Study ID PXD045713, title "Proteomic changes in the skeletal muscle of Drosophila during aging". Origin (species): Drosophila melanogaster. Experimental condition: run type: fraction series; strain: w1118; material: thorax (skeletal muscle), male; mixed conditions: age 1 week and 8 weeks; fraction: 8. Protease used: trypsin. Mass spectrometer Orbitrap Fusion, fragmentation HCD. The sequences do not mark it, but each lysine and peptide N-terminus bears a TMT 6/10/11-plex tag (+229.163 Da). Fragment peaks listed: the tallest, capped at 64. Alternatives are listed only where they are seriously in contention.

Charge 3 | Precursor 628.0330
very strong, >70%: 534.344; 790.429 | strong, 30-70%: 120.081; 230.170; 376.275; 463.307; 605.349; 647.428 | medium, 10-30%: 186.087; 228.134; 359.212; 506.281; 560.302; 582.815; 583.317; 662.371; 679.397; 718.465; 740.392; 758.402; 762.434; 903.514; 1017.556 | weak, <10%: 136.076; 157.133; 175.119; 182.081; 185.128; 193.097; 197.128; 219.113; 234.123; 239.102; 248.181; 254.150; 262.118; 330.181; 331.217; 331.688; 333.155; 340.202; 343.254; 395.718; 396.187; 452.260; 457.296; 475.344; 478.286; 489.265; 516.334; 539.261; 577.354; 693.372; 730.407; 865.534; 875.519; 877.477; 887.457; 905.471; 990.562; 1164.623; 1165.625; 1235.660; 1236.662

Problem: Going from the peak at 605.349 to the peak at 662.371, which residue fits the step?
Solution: For a gap of 57.022, the match is glycine (G), with residue mass 57.021.

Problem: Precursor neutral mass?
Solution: 1881.077 Da = 3 × (m/z − 1.00728).

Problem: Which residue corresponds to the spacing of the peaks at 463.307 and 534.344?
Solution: Difference 71.037, in line with alanine (A) (residue mass 71.037).

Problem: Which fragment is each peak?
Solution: 376.275 y1, 463.307 y2, 534.344 y3, 647.428 y4, 718.465 y5, 865.534 y6, 359.212 b1, 506.281 b2, 605.349 b3, 662.371 b4, 790.429 b5, 903.514 b6, 1017.556 b7, 1164.623 b8, 1235.660 b9, 516.334 y3-18, 331.217 a1, 478.286 a2, 577.354 a3, 762.434 a5, 875.519 a6, 157.133 internal AI-28, 185.128 internal AI, 186.087 internal GQ, 219.113 internal FA, 228.134 internal IN, 234.123 internal NF-28, 262.118 internal NF, 333.155 internal NFA, 120.081 immonium F, 230.170 intact tag

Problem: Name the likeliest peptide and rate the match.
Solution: EFVGQINFAIASK - 0.99

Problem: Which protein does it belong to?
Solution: Protein disulfide-isomerase (Q9TWZ1), residues 283 to 295 (shared; other genes: 1).

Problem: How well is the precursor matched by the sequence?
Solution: Compared with the calculated m/z (628.0328), the error amounts to +0.3 ppm.

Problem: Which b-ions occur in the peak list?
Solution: b1, b2, b3, b4, b5, b6, b7, b8 and b9.